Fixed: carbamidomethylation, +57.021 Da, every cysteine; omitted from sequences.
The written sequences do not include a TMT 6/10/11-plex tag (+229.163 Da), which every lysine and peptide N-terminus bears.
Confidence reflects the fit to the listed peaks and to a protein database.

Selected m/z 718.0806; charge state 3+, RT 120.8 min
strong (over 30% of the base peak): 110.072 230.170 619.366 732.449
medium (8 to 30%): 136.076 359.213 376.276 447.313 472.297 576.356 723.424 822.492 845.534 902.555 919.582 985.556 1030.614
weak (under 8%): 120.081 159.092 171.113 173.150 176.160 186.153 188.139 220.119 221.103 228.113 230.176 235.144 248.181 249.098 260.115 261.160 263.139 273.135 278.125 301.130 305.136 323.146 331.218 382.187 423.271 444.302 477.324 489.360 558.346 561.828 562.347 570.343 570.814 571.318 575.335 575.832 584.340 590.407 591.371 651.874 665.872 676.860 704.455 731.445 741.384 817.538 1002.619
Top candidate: ELFLLGQHYVFEAK 99%
Modifications: only the fixed ones
Explained intensity: 87%
Backbone bonds with an ion: 13 of 13
Source protein: KIF-binding protein (KIFBP, Q96EK5)
Protein's organism: Homo sapiens
Precursor neutral mass: 2151.220 Da
Ions assigned: 110.072: imm. H, 120.081: imm. F, 136.076: imm. Y, 171.113: internal LG, 230.170: cleaved tag, 235.144: internal YV-CO, 261.160: internal LF, 263.139: internal YV, 273.135: internal HY-CO, 301.130: internal HY, 323.146: internal GQH, 331.218: a1, 359.213: b1, 376.276: y1, 444.302: a2, 447.313: y2, 472.297: b2, 558.346: y3-H2O, 575.335: b8-H2O²⁺, 575.832: b8-NH3²⁺, 576.356: y3, 584.340: b8²⁺, 591.371: a3, 619.366: b3, 665.872: b9²⁺, 704.455: a4, 723.424: y4, 732.449: b4, 817.538: a5, 822.492: y5, 845.534: b5, 902.555: b6, 985.556: y6, 1002.619: a7, 1030.614: b7

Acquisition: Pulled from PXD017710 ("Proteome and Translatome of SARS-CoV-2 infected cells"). This sample is of Homo sapiens origin. Conditions of this sample: run type: fraction series; material: cells; fraction: 6. Enzyme: trypsin. Fragment spectra were generated by HCD and measured on Q Exactive HF.